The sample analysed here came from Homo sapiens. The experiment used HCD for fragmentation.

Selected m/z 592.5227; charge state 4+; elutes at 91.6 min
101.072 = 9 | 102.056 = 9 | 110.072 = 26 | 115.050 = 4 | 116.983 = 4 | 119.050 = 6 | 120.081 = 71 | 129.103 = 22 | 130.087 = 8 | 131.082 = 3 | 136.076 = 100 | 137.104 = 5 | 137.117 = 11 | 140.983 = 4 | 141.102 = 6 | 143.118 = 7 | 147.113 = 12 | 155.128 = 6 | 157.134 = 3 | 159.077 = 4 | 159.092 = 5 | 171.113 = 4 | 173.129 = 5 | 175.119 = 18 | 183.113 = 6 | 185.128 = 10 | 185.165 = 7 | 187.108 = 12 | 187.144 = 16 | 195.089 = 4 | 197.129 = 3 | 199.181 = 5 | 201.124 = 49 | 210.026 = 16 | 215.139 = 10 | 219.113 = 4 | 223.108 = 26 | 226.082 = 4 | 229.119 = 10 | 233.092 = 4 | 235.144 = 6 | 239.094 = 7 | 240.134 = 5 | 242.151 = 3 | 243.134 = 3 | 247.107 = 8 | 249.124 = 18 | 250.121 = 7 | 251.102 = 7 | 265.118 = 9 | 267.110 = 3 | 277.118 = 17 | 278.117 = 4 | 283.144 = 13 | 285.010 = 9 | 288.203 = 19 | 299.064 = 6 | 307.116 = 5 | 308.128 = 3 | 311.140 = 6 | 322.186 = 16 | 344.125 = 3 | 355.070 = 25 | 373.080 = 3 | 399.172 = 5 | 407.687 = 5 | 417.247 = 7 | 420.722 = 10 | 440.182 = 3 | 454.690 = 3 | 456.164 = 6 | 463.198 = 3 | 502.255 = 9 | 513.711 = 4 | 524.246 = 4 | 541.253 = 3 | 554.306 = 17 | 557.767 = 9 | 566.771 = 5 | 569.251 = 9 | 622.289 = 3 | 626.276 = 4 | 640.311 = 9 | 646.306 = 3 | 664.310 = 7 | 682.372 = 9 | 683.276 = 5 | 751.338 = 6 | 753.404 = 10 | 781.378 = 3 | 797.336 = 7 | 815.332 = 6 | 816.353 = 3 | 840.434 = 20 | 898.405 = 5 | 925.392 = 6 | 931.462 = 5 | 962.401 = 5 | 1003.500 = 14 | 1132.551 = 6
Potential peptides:
1. TC[+57.0215]HGLGGNQYFEYSAQHEIR (near certain)
Chemical formula: C102H147N31O33S
Mass error: +5.0 ppm
Share of listed intensity explained: 57%
Protein's organism: Homo sapiens
Order not shown by the fragments: T1-G4, G7-N8
Fragment matches: imm(Q) (101.072); imm(E) (102.056); imm(H) (110.072); GG internal (115.050); imm(F) (120.081); SA-CO internal (131.082); imm(Y) (136.076); GL-CO internal (143.118); SA internal (159.077); GL internal (171.113); y1 (175.119); HG internal (195.089); EI-CO internal (215.139); YS-CO internal (223.108); YS-H2O internal (233.092); EI internal (243.134); FE-CO internal (249.124); YS internal (251.102); HE internal (267.110); FE internal (277.118); YF-CO internal (283.144); y2 (288.203); YF internal (311.140); b8(2+) (399.172); y3 (417.247); y7(2+) (420.722); YFE internal (440.182); b9-NH3(2+) (454.690); b4 (456.164); b9(2+) (463.198); y8(2+) (502.255); y12(3+) (524.246); a5 (541.253); y4 (554.306); y9-H2O(2+) (557.767); y9(2+) (566.771); b5 (569.251); b6 (626.276); y10(2+) (640.311); y5 (682.372); y6 (753.404); b8 (797.336); y7 (840.434); b9 (925.392); y8 (1003.500); y9 (1132.551)